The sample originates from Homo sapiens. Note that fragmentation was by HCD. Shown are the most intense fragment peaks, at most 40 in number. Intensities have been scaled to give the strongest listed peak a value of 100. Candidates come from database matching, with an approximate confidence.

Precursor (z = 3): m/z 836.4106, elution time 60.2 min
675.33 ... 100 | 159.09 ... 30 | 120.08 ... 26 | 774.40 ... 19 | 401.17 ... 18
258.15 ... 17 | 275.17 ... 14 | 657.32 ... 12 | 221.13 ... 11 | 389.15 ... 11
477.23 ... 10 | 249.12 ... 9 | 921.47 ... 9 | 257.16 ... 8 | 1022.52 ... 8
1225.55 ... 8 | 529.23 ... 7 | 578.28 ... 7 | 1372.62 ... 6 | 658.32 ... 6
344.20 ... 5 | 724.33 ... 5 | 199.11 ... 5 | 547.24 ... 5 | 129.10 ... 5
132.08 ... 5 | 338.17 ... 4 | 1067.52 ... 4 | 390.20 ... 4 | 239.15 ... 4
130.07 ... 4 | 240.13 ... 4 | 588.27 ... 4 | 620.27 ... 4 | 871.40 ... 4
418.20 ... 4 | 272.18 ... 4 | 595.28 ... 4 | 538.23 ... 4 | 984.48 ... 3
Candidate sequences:
1. SDWLSVGHVDEFLTFVPTSDQK (confident)
Molecular formula: C114H167N27O37 | Monoisotopic mass: 2506.2016 Da | Share of listed intensity explained: 84% | Source protein: Protein-arginine deiminase type-1 (PADI1, Q9ULC6) | Order not fixed by the main ion series: S1-W3, L4-E11, Q21-K22
Peak annotations: y2 at 275.17, y3 at 390.20, y4 at 477.23, y5 at 578.28, y6 at 675.33, y6++ at 338.17, y7 at 774.40, y8 at 921.47, y9 at 1022.52, b3 at 389.15, b11 at 1225.55, b12 at 1372.62, y1-H2O at 129.10, y2-H2O at 257.16, y2-NH3 at 258.15, y6-H2O at 657.32, int. PT at 199.11, int. TF-CO at 221.13, int. TF at 249.12, int. FVP at 344.20, int. PTSD at 401.17, int. PTSDQ at 529.23, immonium F at 120.08, immonium W at 159.09